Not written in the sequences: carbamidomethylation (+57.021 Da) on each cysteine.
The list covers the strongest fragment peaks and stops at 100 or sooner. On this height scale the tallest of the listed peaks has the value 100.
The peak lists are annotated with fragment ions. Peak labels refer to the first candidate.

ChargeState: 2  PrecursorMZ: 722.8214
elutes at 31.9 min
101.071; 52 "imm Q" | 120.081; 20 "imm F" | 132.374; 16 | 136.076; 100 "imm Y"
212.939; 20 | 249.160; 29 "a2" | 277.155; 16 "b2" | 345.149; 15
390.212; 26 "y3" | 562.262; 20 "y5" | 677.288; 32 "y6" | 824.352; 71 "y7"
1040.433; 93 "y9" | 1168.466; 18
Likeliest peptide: LYQSEFN[+0.9840]GDQSR
Confidence in the match: firm
Molecular formula: C61H89N17O24
Calculated monoisotopic mass: 1443.6266 Da
Precursor error: +1.1 ppm
Explained intensity: 87%
Backbone bonds with an ion: 6 of 11
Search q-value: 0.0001
Neutral mass: 1443.628 Da

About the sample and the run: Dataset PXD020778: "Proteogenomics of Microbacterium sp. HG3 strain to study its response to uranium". Species sampled: Microbacterium sp. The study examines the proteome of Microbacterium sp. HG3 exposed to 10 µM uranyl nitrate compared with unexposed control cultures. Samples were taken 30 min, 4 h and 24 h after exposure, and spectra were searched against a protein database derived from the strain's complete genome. Sample details: strain: HG3. Cleaved with trypsin. The experiment used Q Exactive HF as its mass spectrometer.